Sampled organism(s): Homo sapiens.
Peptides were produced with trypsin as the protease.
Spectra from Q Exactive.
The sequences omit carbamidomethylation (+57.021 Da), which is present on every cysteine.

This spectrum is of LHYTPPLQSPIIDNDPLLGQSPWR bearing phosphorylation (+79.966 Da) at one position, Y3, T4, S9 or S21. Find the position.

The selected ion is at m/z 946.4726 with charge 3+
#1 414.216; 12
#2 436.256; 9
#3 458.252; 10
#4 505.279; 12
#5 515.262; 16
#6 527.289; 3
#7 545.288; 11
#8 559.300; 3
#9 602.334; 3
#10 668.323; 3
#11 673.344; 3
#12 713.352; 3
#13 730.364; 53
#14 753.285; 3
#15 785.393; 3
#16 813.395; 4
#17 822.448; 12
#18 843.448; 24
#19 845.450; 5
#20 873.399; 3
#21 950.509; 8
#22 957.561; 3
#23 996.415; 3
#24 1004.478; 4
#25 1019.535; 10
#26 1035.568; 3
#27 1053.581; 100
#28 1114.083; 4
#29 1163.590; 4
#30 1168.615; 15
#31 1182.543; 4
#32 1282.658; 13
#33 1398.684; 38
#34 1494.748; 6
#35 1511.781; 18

The modification sits at S9, so the peptide is LHYTPPLQS[+79.9663]PIIDNDPLLGQSPWR. b4 at 515.262, b7 at 822.448 and b8 at 950.509 can be explained by S9 but not by T4. S9 accounts for b3 at 414.216, b4 at 515.262 and b7 at 822.448, which Y3 cannot do. Modification at S9 explains y6 at 730.364, y7 at 843.448 and y9 at 1053.581; modification at S21 does not.

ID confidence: near certain
Peaks accounted for: b3 (414.22); internal PPLQ (436.26); y3 (458.25); b4 (515.26); y9++ (527.29); y4 (545.29); internal PIIDND (668.32); y5 (673.34); y6 (730.36); b7 (822.45); y7 (843.45); b8 (950.51); b9-H3PO4 (1019.54); y9-H2O (1035.57); y9 (1053.58); y10 (1168.62); y11 (1282.66)